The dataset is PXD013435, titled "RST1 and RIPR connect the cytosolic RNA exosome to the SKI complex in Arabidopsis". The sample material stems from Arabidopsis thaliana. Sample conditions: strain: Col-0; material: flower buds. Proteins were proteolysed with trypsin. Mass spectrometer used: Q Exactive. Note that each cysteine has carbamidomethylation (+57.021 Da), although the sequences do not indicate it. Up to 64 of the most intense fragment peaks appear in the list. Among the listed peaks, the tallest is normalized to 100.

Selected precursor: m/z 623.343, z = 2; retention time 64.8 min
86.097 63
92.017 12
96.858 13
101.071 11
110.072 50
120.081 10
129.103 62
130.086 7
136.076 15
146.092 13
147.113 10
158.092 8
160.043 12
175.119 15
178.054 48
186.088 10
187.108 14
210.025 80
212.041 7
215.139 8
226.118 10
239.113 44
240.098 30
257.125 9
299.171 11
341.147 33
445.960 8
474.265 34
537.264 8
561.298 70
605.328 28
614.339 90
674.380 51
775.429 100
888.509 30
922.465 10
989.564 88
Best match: QQTLTISPTTR
Confidence: 99%
Modifications: none; Molecular formula: C52H92N16O19; Intensity explained: 61%; Order not shown by the fragments: P8-T10
Fragment ions:
m/z 86.097: immonium L/I
m/z 101.071: a1
m/z 158.092: y1-NH3
m/z 175.119: y1
m/z 215.139: internal-TL
m/z 239.113: b2-H2O
m/z 240.098: b2-NH3
m/z 257.125: b2
m/z 341.147: b3-NH3
m/z 474.265: y4
m/z 561.298: y5
m/z 614.339: parent-H2O++
m/z 674.380: y6
m/z 775.429: y7
m/z 888.509: y8
m/z 989.564: y9